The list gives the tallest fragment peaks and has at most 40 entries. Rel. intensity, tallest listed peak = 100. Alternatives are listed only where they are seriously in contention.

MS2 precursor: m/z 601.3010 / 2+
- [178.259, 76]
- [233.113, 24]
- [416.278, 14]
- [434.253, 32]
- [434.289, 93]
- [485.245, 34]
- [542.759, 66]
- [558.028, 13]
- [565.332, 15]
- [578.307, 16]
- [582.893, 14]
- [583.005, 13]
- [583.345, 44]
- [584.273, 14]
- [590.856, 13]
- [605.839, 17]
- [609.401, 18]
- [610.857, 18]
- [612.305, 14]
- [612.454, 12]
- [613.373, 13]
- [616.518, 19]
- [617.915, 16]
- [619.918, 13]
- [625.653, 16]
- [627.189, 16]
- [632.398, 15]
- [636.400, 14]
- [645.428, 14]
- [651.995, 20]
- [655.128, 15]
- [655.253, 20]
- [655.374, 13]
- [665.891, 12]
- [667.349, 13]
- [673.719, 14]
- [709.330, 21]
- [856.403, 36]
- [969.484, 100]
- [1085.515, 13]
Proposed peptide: RM(ox)IEYFIDV
Assignment confidence: 98%
Modified residues: oxidation on M2
Monoisotopic mass: 1200.5849 Da
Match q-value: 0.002
Protein match: Ras-GEF domain-containing family member 1B (RASGEF1B, Q0VAM2)
Protein positions: 284-292
Species: Homo sapiens
Observed mass: 1200.587 Da
Matched peaks: 233.113 -> y2, 709.330 -> b5, 856.403 -> b6, 969.484 -> b7, 485.245 -> b7^2, 542.759 -> b8^2

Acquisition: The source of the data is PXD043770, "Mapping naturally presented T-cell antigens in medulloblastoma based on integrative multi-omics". In terms of species, the sample is from Homo sapiens. Experimental condition: material: brain tumor tissue; clinical group: medulloblastoma; extract: HLA class I immunoprecipitation (W6/32). The peptides were analyzed without enzymatic digestion. Acquired on Orbitrap Fusion Lumos with CID.